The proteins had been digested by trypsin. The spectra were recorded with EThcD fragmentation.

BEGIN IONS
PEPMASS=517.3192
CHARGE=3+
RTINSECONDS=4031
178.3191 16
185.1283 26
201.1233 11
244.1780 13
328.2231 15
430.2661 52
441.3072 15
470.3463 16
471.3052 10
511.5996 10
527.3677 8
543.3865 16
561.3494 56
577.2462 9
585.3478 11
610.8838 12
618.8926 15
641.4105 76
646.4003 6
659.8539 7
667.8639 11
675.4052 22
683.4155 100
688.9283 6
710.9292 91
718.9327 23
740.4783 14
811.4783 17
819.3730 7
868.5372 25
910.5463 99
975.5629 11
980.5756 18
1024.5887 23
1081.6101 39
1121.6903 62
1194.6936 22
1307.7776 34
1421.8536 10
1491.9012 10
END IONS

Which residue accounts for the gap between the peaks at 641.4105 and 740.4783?
They sit 99.0678 apart, and that matches valine (V) (residue mass 99.0684).

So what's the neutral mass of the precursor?
1548.936 Da, where the mass equals 3 times (m/z − 1.00728).

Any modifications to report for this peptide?
Negative.

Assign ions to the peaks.
543.39 y5
618.89 y11^2
718.93 y13^2
244.18 z2
470.35 z4
527.37 z5
641.41 z6
740.48 z7
868.54 z8
1121.69 z10
561.35 z10^2
610.88 z11^2
675.41 z12^2
185.13 b2
430.27 c4
683.42 c6
811.48 c7
910.55 c8
1024.59 c9
1081.61 c10
1194.69 c11
1307.78 c12
710.93 c13^2
1421.85 z13+H

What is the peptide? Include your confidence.
IAEVRPQVNGIILK
ID confidence: secure, 99%

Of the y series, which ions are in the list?
y5, y11 and y13.

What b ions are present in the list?
b2.

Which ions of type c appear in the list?
c4, c6, c7, c8, c9, c10, c11, c12 and c13.